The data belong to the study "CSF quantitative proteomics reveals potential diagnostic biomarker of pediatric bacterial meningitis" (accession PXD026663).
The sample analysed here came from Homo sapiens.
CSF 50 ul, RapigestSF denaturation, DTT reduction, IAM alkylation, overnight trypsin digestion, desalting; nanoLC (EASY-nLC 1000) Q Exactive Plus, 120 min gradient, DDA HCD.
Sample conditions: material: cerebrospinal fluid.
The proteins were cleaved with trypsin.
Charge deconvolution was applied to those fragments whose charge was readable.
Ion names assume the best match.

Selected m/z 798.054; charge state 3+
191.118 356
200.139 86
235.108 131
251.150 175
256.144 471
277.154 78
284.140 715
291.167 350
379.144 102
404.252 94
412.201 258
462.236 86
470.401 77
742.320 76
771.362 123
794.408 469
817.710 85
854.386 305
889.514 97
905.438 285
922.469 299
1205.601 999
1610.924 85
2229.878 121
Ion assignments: none made
Peptide: not identified
Measured neutral mass: 2391.140 Da